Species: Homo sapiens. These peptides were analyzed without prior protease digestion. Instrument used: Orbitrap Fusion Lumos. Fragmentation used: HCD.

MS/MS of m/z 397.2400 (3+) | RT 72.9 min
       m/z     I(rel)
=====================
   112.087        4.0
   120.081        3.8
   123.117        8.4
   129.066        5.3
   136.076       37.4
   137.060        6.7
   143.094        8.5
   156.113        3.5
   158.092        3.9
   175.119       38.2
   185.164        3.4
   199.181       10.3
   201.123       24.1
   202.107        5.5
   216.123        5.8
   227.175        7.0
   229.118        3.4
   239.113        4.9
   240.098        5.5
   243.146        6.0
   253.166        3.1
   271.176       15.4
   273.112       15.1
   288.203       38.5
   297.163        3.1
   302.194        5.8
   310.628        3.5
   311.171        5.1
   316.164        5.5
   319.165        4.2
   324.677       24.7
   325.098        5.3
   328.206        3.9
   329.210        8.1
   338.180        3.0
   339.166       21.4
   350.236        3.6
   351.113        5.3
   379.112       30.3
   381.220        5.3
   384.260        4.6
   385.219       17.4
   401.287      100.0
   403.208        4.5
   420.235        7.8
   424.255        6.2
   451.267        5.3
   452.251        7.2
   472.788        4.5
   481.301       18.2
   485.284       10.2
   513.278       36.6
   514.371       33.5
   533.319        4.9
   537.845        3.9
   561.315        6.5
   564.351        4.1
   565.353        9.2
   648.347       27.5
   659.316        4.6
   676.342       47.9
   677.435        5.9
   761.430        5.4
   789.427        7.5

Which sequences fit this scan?
DLRQYLILR
Chance of being right: 99%

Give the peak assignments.
y1 175.12 | y2 288.20 | y3 401.29 | y4 514.37 | y5 677.44 | y7++ 481.30 | y8++ 537.85 | b2 229.12 | b3 385.22 | b4 513.28 | b5 676.34 | b6 789.43 | y1-NH3 158.09 | y2-NH3 271.18 | y3-NH3 384.26 | y7-NH3++ 472.79 | b5-NH3 659.32 | a2 201.12 | a4 485.28 | a5 648.35 | a6 761.43 | LI-CO internal 199.18 | LI internal 227.18 | LRQY internal 561.32 | R-NH3 immonium 112.09 | Y immonium 136.08

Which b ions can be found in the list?
b2, b3, b4, b5 and b6.